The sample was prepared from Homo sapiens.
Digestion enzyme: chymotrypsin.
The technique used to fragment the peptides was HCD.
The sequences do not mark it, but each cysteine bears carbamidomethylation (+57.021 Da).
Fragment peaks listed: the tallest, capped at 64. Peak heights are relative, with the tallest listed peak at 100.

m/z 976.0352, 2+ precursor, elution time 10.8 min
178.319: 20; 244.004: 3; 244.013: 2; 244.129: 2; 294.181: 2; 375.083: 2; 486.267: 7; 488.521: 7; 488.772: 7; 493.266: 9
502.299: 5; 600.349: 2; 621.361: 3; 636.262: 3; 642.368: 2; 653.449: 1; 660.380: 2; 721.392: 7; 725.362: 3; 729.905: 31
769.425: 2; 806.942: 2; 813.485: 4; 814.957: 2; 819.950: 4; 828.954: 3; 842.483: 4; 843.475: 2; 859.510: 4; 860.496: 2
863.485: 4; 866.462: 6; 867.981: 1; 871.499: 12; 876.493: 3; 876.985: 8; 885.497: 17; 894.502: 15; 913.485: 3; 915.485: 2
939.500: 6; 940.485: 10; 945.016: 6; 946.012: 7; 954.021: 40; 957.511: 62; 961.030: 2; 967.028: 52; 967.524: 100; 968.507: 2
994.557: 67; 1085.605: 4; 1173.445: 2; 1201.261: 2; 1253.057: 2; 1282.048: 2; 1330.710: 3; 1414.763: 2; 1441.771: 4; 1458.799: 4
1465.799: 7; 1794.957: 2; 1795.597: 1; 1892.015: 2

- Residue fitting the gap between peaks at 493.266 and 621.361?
  The difference is 128.095, which corresponds to lysine (K), residue mass 128.095.

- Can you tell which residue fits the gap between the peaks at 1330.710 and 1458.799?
  Measured gap 128.089 versus residue mass 128.095: a match to lysine (K).

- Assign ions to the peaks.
  493.266	y4
621.361	y5
866.462	y8
994.557	y9
1465.799	y13
1794.957	y16
486.267	b4
642.368	b5
842.483	b7
957.511	b8
1085.605	b9
1330.710	b12
1458.799	b13
729.905	b13^2
828.954	b15^2
885.497	b16^2
488.772	y9-H2O^2
939.500	b8-H2O
940.485	b8-NH3
1441.771	b13-NH3
721.392	b13-NH3^2
769.425	b14-H2O^2
819.950	b15-H2O^2
876.493	b16-H2O^2
876.985	b16-NH3^2
967.028	precursor-H2O^2
967.524	precursor-NH3^2
244.129	internal-DK

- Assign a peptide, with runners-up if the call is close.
  RVTERTVDKSTGKPTLY [confident]